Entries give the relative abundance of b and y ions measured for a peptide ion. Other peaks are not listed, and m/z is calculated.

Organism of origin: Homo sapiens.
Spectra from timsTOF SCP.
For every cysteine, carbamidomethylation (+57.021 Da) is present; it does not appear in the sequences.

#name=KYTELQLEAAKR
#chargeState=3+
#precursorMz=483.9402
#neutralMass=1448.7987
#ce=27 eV
Peak|M/Z|Abundance|label
1|287.669|9|y_5++
2|303.214|14|y_2+
3|344.211|22|y_6++
4|374.251|23|y_3+
5|393.213|21|b_3+
6|408.240|20|y_7++
7|445.288|100|y_4+
8|464.782|19|y_8++
9|503.266|17|b_8++
10|522.256|45|b_4+
11|529.304|16|y_9++
12|574.303|13|b_10++
13|574.331|32|y_5+
14|579.828|21|y_10++
15|635.340|41|b_5+
16|661.359|9|y_11++
17|687.415|28|y_6+
18|763.398|14|b_6+
19|815.473|12|y_7+
20|876.483|8|b_7+
21|928.557|6|y_8+
22|1057.600|6|y_9+
23|1158.648|11|y_10+
$$$$

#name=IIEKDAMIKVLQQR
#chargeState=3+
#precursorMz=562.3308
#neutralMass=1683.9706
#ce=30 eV
Peak|M/Z|Abundance|label
1|335.692|29|b_6++
2|386.245|38|y_6++
3|431.236|46|y_3+
4|442.787|37|y_7++
5|544.320|100|y_4+
6|599.340|29|b_5+
7|601.340|63|y_10++
8|627.878|40|b_11++
9|643.389|42|y_5+
10|665.387|32|y_11++
11|670.377|52|b_6+
12|729.909|30|y_12++
13|771.484|39|y_6+
14|786.451|35|y_13++
15|801.417|31|b_7+
16|884.568|31|y_7+
17|1015.608|41|y_8+
18|1086.645|12|y_9+
$$$$

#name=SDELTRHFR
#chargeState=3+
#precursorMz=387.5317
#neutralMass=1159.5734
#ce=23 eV
Peak|M/Z|Abundance|label
1|322.187|33|y_2+
2|358.701|100|y_5++
3|415.243|66|y_6++
4|459.246|48|y_3+
5|479.764|89|y_7++
6|537.278|42|y_8++
$$$$